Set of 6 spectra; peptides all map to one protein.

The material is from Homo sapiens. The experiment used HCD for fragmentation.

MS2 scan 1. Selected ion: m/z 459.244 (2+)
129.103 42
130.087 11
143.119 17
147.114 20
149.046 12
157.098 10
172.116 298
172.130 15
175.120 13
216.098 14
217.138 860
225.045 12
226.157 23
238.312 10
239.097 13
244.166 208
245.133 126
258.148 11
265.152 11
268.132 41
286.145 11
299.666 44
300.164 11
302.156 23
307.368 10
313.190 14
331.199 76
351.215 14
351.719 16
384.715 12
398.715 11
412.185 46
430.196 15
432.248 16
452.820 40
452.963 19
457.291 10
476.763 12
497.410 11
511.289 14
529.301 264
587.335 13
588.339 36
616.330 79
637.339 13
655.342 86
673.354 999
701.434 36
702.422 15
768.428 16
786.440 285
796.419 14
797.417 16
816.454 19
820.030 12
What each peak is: 147.11 = y1+ | 244.17 = y2+ | 331.20 = y3+ | 432.25 = y4+ | 529.30 = y5+ | 265.15 = y5++ | 616.33 = y6+ | 673.35 = y7+ | 786.44 = y8+ | 245.13 = b2+ | 302.16 = b3+ | 129.10 = y1-H2O+ | 130.09 = y1-NH3+ | 226.16 = y2-H2O+ | 313.19 = y3-H2O+ | 511.29 = y5-H2O+ | 299.67 = y6-H2O++ | 655.34 = y7-H2O+ | 768.43 = y8-H2O+ | 384.72 = y8-H2O++ | 217.14 = a2+ | 258.15 = int LGS
Peptide candidates:
1. MLGSPTSPK (confidence 0.99)

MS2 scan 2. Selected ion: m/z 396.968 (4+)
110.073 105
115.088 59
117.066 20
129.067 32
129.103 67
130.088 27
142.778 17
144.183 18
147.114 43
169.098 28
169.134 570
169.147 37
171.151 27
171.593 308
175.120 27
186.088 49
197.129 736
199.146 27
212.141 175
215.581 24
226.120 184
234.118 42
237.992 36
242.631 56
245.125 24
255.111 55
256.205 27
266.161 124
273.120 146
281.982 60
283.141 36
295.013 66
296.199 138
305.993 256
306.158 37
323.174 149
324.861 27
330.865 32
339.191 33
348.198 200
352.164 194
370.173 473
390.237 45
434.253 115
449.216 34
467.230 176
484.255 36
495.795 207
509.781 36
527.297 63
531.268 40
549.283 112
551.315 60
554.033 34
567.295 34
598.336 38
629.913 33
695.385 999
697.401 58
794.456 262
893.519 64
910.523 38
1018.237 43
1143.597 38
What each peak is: 147.11 = y1+ | 390.24 = y3+ | 527.30 = y4+ | 598.34 = y5+ | 695.39 = y6+ | 348.20 = y6++ | 794.46 = y7+ | 893.52 = y8+ | 495.80 = y9++ | 330.87 = y9+++ | 129.07 = b2+ | 186.09 = b3+ | 273.12 = b4+ | 370.17 = b5+ | 467.23 = b6+ | 129.10 = y1-H2O+ | 130.09 = y1-NH3+ | 339.19 = y6-H2O++ | 551.32 = y10-NH3++ | 255.11 = b4-H2O+ | 352.16 = b5-H2O+ | 449.22 = b6-H2O+ | 245.13 = a4+ | 169.10 = int PA | 169.13 = int PV-CO | 171.15 = int VV-CO | 197.13 = int PV | 199.15 = int VV | 226.12 = int PQ | 266.16 = int HK | 296.20 = int PVV | 306.16 = int PAH | 323.17 = int PPQ | 434.25 = int PAHK | 549.28 = int PAHKD | 110.07 = imm(H)
Peptide candidates:
1. AGGSPPQPVVPAHKDK (confidence 0.99)

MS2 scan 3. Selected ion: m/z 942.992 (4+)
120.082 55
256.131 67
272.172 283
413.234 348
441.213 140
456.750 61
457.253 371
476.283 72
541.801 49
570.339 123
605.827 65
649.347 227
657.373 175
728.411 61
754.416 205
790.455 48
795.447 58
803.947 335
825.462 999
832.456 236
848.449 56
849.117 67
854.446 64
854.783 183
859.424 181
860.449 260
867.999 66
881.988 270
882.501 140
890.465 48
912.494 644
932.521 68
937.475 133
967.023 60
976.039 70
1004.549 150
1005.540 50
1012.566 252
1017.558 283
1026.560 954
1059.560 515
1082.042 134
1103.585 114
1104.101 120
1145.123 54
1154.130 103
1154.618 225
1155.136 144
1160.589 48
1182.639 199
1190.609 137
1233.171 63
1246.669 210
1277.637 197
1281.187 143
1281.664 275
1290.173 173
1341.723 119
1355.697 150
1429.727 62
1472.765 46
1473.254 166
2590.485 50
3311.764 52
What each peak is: 272.17 = y2+ | 457.25 = y4+ | 570.34 = y5+ | 657.37 = y6+ | 728.41 = y7+ | 825.46 = y8+ | 413.23 = y8++ | 912.49 = y9+ | 456.75 = y9++ | 1059.56 = y10+ | 1190.61 = y11+ | 1277.64 = y12+ | 859.42 = y17++ | 1082.04 = y22++ | 476.28 = b8++ | 541.80 = b9++ | 605.83 = b10++ | 649.35 = b11++ | 754.42 = b13++ | 803.95 = b14++ | 832.46 = b15++ | 881.99 = b16++ | 932.52 = b17++ | 976.04 = b18++ | 1026.56 = b19++ | 1103.59 = b21++ | 1154.13 = b22++ | 1182.64 = b23++ | 1246.67 = b24++ | 1290.17 = b25++ | 860.45 = b25+++ | 1355.70 = b26++ | 1472.77 = b28++ | 795.45 = b14-NH3++ | 967.02 = b18-H2O++ | 1017.56 = b19-H2O++ | 1145.12 = b22-H2O++ | 1281.19 = b25-H2O++ | 1281.66 = b25-NH3++ | 256.13 = int TPG | 441.21 = int PGTGQ | 120.08 = imm(F)
Peptide candidates:
1. RRQPNISVMQSPLVGVTSTPGTGQSMFSPASIGQPR (confidence 0.99)

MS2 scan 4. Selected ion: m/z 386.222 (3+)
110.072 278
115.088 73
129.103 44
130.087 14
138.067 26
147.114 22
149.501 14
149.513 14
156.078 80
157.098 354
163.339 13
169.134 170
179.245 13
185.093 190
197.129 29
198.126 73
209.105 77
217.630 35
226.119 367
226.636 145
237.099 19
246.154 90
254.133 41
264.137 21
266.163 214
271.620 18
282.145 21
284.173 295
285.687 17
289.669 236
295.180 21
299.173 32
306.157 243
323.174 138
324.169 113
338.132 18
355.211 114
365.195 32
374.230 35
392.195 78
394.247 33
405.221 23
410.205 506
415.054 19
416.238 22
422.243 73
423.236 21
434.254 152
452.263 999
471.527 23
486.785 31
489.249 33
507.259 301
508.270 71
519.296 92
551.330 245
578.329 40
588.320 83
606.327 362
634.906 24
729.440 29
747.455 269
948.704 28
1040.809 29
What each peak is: 147.11 = y1+ | 284.17 = y2+ | 355.21 = y3+ | 452.26 = y4+ | 226.64 = y4++ | 551.33 = y5+ | 747.46 = y7+ | 374.23 = y7++ | 486.79 = y9++ | 185.09 = b2+ | 282.15 = b3+ | 410.21 = b4+ | 507.26 = b5+ | 606.33 = b6+ | 129.10 = y1-H2O+ | 130.09 = y1-NH3+ | 266.16 = y2-H2O+ | 434.25 = y4-H2O+ | 264.14 = b3-H2O+ | 392.20 = b4-H2O+ | 489.25 = b5-H2O+ | 588.32 = b6-H2O+ | 157.10 = a2+ | 578.33 = a6+ | 169.13 = int PV-CO | 197.13 = int PV | 198.13 = int PQ-CO | 209.11 = int AH | 226.12 = int PQ | 306.16 = int PAH | 323.17 = int PPQ | 422.24 = int PQPV | 519.30 = int PPQPV | 110.07 = imm(H)
Peptide candidates:
1. SPPQPVVPAHK (confidence 0.98)

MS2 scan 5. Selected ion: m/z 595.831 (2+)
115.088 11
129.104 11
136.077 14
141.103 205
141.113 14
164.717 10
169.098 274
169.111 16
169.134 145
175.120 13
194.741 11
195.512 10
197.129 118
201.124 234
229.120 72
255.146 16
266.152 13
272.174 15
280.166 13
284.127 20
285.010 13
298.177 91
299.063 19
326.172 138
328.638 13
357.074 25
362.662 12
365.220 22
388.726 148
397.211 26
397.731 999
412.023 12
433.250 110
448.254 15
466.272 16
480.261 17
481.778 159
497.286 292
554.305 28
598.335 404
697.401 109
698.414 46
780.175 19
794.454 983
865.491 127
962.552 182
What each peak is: 175.12 = y1+ | 272.17 = y2+ | 497.29 = y4+ | 598.34 = y5+ | 697.40 = y6+ | 794.45 = y7+ | 397.73 = y7++ | 865.49 = y8+ | 433.25 = y8++ | 962.55 = y9+ | 481.78 = y9++ | 229.12 = b2+ | 326.17 = b3+ | 397.21 = b4+ | 255.15 = y2-NH3+ | 480.26 = y4-NH3+ | 388.73 = y7-H2O++ | 201.12 = a2+ | 298.18 = a3+ | 141.10 = int PA-CO | 169.10 = int PA | 169.13 = int PV-CO | 197.13 = int PV | 266.15 = int PAP | 365.22 = int PAPV | 466.27 = int PAPVT
Peptide candidates:
1. DLPAPVTPQPR (confidence 0.99)

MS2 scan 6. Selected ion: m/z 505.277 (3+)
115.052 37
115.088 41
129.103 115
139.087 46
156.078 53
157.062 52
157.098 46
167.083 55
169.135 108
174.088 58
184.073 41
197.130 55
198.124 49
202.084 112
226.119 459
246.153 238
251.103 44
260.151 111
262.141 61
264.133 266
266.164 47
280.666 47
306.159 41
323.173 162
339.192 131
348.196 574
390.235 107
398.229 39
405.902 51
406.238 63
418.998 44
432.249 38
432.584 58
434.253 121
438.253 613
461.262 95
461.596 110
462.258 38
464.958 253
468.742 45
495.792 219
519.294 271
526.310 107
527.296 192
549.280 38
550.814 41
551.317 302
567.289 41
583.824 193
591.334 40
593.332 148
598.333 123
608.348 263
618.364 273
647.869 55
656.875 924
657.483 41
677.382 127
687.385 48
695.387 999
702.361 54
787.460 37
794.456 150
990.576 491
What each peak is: 262.14 = y2+ | 390.24 = y3+ | 527.30 = y4+ | 598.33 = y5+ | 695.39 = y6+ | 348.20 = y6++ | 794.46 = y7+ | 990.58 = y9+ | 495.79 = y9++ | 608.35 = y11++ | 656.88 = y12++ | 438.25 = y12+++ | 115.05 = b2+ | 202.08 = b3+ | 129.10 = y1-H2O+ | 677.38 = y6-H2O+ | 339.19 = y6-H2O++ | 550.81 = y10-H2O++ | 647.87 = y12-H2O++ | 184.07 = b3-H2O+ | 702.36 = b8-H2O+ | 174.09 = a3+ | 169.14 = int PV-CO | 197.13 = int PV | 198.12 = int PQ-CO | 226.12 = int PQ | 266.16 = int HK | 306.16 = int PAH | 323.17 = int PPQ | 434.25 = int PAHK | 519.29 = int PPQPV | 549.28 = int PAHKD | 618.36 = int PPQPVV
Peptide candidates:
1. GGSPPQPVVPAHKDK (confidence 0.99)

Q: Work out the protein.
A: Nucleoporin NUP35 (NUP35, Q8NFH5).

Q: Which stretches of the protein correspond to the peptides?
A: MLGSPTSPK (19-27), DLPAPVTPQPR (42-52), AGGSPPQPVVPAHKDK (70-85), GGSPPQPVVPAHKDK (71-85), SPPQPVVPAHK (73-83), RRQPNISVMQSPLVGVTSTPGTGQSMFSPASIGQPR (111-146).

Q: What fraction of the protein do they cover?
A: A total of 72 of 326 residues (22%).